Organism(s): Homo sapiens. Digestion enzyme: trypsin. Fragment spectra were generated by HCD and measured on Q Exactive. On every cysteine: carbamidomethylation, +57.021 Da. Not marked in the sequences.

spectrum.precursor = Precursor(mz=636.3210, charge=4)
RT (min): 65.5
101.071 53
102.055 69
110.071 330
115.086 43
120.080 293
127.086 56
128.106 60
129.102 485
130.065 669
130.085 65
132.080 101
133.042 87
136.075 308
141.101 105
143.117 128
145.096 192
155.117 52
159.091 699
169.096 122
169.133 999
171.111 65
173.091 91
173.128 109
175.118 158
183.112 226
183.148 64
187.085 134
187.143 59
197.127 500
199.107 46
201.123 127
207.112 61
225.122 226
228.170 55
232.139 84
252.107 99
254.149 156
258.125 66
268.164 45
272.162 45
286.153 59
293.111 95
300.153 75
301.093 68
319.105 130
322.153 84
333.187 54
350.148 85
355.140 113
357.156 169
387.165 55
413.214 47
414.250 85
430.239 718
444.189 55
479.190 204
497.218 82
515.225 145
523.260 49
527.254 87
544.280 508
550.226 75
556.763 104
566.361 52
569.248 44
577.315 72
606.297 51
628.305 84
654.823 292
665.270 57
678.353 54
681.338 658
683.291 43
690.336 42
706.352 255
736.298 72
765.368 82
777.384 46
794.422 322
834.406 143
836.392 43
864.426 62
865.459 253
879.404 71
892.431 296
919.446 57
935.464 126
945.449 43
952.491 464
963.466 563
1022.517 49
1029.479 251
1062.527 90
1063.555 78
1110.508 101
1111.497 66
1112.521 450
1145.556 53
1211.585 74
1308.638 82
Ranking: {"KVWYEWAVTAPVCSAIHNPTGR": 0.99}
Modifications: only the fixed ones
Mass error: -1.5 ppm
Bond coverage: 20 of 21
From protein: Protein arginine N-methyltransferase 5 (PRMT5, O14744)
Location: 610-631
Measured neutral mass: 2541.255 Da
Order not fixed by the main ion series: K1-V2
Peak assignments: 175.118 y1, 232.139 y2, 333.187 y3, 430.239 y4, 544.280 y5, 681.338 y6, 794.422 y7, 865.459 y8, 952.491 y9, 1112.521 y10, 556.763 y10(2+), 1211.585 y11, 606.297 y11(2+), 1308.638 y12, 654.823 y12(2+), 690.336 y13(2+), 228.170 b2, 414.250 b3, 577.315 b4, 706.352 b5, 892.431 b6, 963.466 b7, 1062.527 b8, 413.214 y4-17, 207.112 y4-17(2+), 527.254 y5-17, 935.464 y9-17, 945.449 b7-18, 523.260 b8-17(2+), 678.353 a5, 141.101 internal AP-28, 143.117 internal AV-28, 145.096 internal TA-28, 169.096 internal AP, 169.133 internal PV-28, 171.111 internal AV, 173.091 internal TA, 173.128 internal VT-28, 183.112 internal VT-18, 197.127 internal PV, 199.107 internal PT, 201.123 internal VT, 252.107 internal HN, 268.164 internal APV, 286.153 internal VW, 293.111 internal YE, 301.093 internal CSA-18, 319.105 internal CSA, 322.153 internal WY-28, 350.148 internal WY, 357.156 internal PVC, 387.165 internal EWA, 444.189 internal PVCS, 479.190 internal WYE, 515.225 internal PVCSA, 550.226 internal YEWA, 628.305 internal PVCSAI, 665.270 internal WYEW, 102.055 imm E, 110.071 imm H, 133.042 imm C(cam), 136.075 imm Y, 159.091 imm W